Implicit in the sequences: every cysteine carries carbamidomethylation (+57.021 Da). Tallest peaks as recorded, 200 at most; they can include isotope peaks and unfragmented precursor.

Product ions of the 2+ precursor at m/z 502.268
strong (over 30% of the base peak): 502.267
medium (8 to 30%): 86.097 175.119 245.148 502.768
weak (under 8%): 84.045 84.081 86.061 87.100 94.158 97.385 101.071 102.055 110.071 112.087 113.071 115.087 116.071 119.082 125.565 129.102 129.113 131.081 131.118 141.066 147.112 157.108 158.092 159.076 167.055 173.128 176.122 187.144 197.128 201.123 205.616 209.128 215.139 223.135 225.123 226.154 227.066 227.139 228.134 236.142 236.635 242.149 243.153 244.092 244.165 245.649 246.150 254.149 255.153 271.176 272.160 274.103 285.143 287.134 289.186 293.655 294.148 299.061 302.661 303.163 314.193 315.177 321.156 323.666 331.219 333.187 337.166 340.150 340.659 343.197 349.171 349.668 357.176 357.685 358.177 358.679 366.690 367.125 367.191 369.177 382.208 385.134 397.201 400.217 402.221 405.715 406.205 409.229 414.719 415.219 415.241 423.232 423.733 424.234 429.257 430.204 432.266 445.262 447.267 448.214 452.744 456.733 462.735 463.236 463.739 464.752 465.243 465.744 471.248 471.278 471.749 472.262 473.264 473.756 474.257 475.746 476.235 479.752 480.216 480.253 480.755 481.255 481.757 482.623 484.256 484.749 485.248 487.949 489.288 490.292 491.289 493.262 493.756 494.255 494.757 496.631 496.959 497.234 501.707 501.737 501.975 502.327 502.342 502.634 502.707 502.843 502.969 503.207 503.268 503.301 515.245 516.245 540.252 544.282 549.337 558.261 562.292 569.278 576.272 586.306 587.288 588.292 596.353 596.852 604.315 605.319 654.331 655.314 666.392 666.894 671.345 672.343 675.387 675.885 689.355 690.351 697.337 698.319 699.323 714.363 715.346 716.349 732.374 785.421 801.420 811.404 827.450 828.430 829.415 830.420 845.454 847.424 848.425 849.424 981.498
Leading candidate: GTLQDGTRR [0.99]
Chemical formula: C39H70N16O15
Calculated monoisotopic mass: 1002.5207 Da
Precursor neutral mass: 1002.521 Da
Order taken from the database: none
Annotation:
- immonium Q-NH3, 84.045
- immonium L/I, 86.097
- immonium L/I isotope, 87.100
- immonium Q, 101.071
- immonium R-NH3, 112.087
- immonium R, 129.113
- a2, 131.081
- b2-H2O, 141.066
- y1-H2O, 157.108
- y1-NH3, 158.092
- b2, 159.076
- y1, 175.119
- y1 isotope, 176.122
- internal TL-CO, 187.144
- internal TL-H2O, 197.128
- internal TL, 215.139
- y4-H2O++, 236.142
- y4-NH3++, 236.635
- internal LQ, 242.149
- internal LQ isotope, 243.153
- internal QD, 244.092
- a3, 244.165
- y4++, 245.148
- y4++ isotope, 245.649
- y4++ 2nd isotope, 246.150
- b3-H2O, 254.149
- b3-H2O isotope, 255.153
- b3, 272.160
- internal DGT, 274.103
- y5-H2O++, 293.655
- y5-NH3++, 294.148
- y5++, 302.661
- y5++ isotope, 303.163
- y2-NH3, 314.193
- internal GTR, 315.177
- y2, 331.219
- internal TLQ, 343.197
- internal LQD, 357.176
- y6-H2O++, 357.685
- y6-NH3++, 358.177
- y6-NH3++ isotope, 358.679
- y6++, 366.690
- y6++ isotope, 367.191
- b4-H2O, 382.208
- b4, 400.217
- b8-H2O++, 406.205
- y7-NH3++, 414.719
- y7-NH3++ isotope, 415.219
- y3-NH3, 415.241
- y7++, 423.232
- y7++ isotope, 423.733
- y7++ 2nd isotope, 424.234
- internal DGTR, 430.204
- y3, 432.266
- y8-H2O++, 464.752
- y8-NH3++, 465.243
- y8-NH3++ isotope, 465.744
- y4-H2O, 471.278
- y4-NH3, 472.262
- y4-NH3 isotope, 473.264
- y8++, 473.756
- y8++ isotope, 474.257
- y4, 489.288
- y4 isotope, 490.292
- precursor-H2O++, 493.262
- precursor-NH3++, 493.756
- precursor-NH3++ isotope, 494.255
- precursor-NH3++ 2nd isotope, 494.757
- b5-H2O, 497.234
- precursor++, 502.267
- b5, 515.245
- b5 isotope, 516.245
- y5-H2O, 586.306
- y5-NH3, 587.288
- y5-NH3 isotope, 588.292
- y5, 604.315
- y5 isotope, 605.319
- y6-H2O, 714.363
- y6-NH3, 715.346
- y6-NH3 isotope, 716.349
- y6, 732.374
- a8, 801.420
- b8-H2O, 811.404
- y7-H2O, 827.450
- y7-NH3, 828.430
- b8, 829.415
- b8 isotope, 830.420
- y7, 845.454

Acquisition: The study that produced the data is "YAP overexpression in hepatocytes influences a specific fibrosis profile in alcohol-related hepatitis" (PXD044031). Sample origin: Homo sapiens. Experimental condition: material: liver tissue; extract: insoluble fraction (RIPA pellet re-extraction). The peptides come from proteins digested with trypsin. Fragmentation by HCD; spectra measured on Q Exactive Plus.